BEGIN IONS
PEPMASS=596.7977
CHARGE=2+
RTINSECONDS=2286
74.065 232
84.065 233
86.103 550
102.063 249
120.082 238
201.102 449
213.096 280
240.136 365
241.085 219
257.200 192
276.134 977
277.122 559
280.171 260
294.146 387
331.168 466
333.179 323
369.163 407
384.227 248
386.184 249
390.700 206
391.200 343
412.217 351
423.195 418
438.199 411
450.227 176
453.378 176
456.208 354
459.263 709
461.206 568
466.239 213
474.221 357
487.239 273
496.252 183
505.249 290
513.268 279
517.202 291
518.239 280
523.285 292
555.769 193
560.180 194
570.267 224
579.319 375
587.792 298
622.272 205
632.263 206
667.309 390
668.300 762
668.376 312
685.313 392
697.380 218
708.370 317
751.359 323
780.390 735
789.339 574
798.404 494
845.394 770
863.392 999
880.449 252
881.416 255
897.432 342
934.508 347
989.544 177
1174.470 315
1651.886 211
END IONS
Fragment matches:
  294.146 y2
  934.508 y8
  474.221 b4
  685.313 b6
  798.404 b7
  450.227 b8(2+)
  276.134 y2-H2O
  277.122 y2-NH3
  241.085 b2-H2O
  456.208 b4-H2O
  667.309 b6-H2O
  668.300 b6-NH3
  780.390 b7-H2O
  390.700 b7-H2O(2+)
  505.249 b9-H2O(2+)
  587.792 p-H2O(2+)
  120.082 imm(F)
First choice: EEKSPNLTQF (very strong)
Modified residues: none
Monoisotopic mass: 1191.5772 Da
Precursor mass error: +3.1 ppm
Intensity explained: 31%
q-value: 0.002
Source protein: Rap guanine nucleotide exchange factor 1 (RAPGEF1, Q13905)
Position in protein: 873-882
Protein's organism: Homo sapiens
Precursor neutral mass: 1191.581 Da
Stretches of unproven order: K3-S4, P5-N6, Q9-F10

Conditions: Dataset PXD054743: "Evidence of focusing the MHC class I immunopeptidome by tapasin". Source organism: Homo sapiens. The study asks whether the peptide-editing chaperone tapasin focuses the MHC class I peptide repertoire toward high-affinity ligands. MHC class I peptides were eluted from 721.220 cells engineered to express tapasin and one of three closely related allomorphs: HLA-B*44:02 (tapasin dependent), HLA-B*44:05 (tapasin independent) or HLA-B*44:05 W147A (tapasin dependent). The peptides of each line were fractionated into pools and analysed by mass spectrometry. Conditions of this sample: strain: LCL 721.220; material: B-lymphoblast cell line; genotype: HLA-B*44:05 with tapasin; extract: MHC class I immunoaffinity purified peptides, acid eluted; fraction: 4. Protease digestion: not performed. Note that the instrument was TripleTOF 5600.